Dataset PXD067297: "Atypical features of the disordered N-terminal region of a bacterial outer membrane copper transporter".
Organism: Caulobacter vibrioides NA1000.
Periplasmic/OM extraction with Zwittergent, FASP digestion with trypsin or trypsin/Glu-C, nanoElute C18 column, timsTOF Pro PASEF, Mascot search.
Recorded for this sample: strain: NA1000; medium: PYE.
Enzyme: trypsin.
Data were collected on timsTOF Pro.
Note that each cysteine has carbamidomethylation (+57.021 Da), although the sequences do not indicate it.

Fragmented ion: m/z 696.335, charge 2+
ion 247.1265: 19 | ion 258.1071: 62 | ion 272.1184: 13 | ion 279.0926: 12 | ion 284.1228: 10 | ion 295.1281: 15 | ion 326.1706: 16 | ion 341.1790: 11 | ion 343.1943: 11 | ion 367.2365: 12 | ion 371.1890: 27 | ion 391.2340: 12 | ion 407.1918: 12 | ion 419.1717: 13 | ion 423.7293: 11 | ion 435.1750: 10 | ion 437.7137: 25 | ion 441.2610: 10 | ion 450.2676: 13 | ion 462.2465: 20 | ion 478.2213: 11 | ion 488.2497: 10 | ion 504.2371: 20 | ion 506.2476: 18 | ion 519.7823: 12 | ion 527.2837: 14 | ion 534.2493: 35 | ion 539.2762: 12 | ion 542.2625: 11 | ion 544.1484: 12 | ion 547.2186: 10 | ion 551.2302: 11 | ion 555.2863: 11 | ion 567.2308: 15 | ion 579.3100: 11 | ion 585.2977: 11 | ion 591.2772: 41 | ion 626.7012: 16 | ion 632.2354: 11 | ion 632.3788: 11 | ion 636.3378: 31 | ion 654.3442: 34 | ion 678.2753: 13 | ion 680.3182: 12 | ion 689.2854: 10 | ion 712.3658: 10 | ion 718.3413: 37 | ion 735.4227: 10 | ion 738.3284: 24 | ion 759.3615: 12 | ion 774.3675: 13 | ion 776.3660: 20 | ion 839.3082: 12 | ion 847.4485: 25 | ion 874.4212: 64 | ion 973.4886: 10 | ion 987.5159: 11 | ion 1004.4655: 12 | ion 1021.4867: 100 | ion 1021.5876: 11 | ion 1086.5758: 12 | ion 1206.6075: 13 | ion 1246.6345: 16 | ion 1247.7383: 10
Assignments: 247.1265 = y2, 258.1071 = b3, 341.1790 = internal-PSVG, 343.1943 = a4, 371.1890 = b4, 407.1918 = internal-SVGY, 419.1717 = y4, 555.2863 = b6, 636.3378 = b7-H2O, 654.3442 = b7, 738.3284 = y7, 874.4212 = b9, 973.4886 = b10, 1021.4867 = y10
Hits:
1. GEALPSVGYVDGVE | near certain
Modifications: none
Calculated mass: 1390.6616 Da
Share of listed intensity explained: 37%
Bonds covered: 7 of 13
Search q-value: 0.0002
Protein: Myo-inositol 2-dehydrogenase IdhA (idhA, A0A0H3C7V9)
Organism: Caulobacter vibrioides
Specificity: one end was not made by the enzyme